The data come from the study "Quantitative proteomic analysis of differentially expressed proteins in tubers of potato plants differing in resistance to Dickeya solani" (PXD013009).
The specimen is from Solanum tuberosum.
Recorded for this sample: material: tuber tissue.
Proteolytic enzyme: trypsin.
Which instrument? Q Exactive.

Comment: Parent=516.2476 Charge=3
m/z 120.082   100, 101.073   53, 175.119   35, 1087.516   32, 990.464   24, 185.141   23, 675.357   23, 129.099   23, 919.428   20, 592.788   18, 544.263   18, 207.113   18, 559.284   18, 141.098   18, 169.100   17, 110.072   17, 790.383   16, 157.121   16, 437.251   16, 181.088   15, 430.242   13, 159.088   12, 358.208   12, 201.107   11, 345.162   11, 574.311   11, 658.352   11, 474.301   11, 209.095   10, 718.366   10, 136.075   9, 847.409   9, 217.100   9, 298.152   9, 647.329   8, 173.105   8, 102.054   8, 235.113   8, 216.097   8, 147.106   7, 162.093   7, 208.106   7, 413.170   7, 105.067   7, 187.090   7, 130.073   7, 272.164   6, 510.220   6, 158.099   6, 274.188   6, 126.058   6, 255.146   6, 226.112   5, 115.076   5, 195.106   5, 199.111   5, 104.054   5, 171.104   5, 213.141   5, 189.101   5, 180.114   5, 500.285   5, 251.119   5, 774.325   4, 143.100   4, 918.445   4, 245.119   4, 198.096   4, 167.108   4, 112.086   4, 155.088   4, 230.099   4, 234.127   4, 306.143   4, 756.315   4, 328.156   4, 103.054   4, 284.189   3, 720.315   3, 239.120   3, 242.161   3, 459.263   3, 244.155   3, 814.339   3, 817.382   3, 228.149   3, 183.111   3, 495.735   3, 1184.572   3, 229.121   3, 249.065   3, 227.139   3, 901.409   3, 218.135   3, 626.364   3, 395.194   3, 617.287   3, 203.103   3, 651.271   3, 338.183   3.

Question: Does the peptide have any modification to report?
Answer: None to report.

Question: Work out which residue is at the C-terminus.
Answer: R, arginine.

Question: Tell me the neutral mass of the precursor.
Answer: The m/z less the proton mass (1.00728), all multiplied by 3, is 1545.721 Da.

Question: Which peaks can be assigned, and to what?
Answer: y1 175.119 | y2 274.188 | y3 437.251 | y4 574.311 | y5 675.357 | y5++ 338.183 | y6 790.383 | y7 919.428 | y8 990.464 | y8++ 495.735 | y9 1087.516 | y9++ 544.263 | y10 1184.572 | y10++ 592.788 | y7-H2O 901.409 | b2-H2O 217.100 | a2 207.113 | internal SQ 216.097 | internal PPAE 395.194 | internal PAED 413.170 | internal PPAED 510.220 | internal PAEDTH 651.271 | imm E 102.054 | imm H 110.072 | imm R-NH3 112.086 | imm F 120.082 | imm Y 136.075

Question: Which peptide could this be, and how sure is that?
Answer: FSQPPAEDTHYVR (near certain, 99%)

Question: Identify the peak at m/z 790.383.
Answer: m/z 790.383 represents y6, namely the last 6 residues (DTHYVR), charge 1+.

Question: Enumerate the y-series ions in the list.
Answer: y1, y2, y3, y4, y5, y6, y7, y8, y9 and y10.